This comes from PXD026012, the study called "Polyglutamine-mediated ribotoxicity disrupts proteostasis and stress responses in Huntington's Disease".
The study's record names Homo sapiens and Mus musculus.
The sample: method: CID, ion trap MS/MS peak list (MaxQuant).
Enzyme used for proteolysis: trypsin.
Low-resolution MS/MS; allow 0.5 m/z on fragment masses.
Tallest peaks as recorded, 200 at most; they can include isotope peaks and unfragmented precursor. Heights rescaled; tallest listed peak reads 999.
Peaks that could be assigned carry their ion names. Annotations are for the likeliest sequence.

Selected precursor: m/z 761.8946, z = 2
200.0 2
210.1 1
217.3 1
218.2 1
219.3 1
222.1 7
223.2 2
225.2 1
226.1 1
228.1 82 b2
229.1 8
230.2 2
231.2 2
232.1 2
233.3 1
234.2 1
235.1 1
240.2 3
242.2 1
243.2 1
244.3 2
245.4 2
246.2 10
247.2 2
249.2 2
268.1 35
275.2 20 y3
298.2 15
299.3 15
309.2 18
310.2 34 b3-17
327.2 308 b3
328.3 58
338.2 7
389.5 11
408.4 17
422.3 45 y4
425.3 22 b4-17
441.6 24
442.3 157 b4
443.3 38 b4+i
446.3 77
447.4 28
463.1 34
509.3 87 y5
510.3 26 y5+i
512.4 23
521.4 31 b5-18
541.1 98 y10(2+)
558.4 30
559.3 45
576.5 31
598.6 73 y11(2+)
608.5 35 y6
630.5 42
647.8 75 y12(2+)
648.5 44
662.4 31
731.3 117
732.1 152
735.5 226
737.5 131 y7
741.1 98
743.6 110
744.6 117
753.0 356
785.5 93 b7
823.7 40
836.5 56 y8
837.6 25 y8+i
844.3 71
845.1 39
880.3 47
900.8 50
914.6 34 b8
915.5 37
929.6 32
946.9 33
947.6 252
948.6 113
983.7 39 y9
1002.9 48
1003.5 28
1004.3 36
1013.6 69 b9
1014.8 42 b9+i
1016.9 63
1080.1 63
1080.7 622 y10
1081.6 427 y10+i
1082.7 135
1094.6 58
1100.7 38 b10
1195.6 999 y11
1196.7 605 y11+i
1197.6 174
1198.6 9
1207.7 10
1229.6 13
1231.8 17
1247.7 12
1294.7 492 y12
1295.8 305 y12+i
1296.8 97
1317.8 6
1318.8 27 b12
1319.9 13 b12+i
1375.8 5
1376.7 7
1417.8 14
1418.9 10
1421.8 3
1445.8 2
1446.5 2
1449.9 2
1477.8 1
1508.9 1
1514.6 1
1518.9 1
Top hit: NLVDPFVEVSFAGK with an M+1 precursor (probable)
Theoretical neutral mass: 1520.7875 Da
Matched intensity: 61%
Precursor neutral mass: 1521.775 Da (M+1 peak)
Order not fixed by the main ion series: N1-L2, G13-K14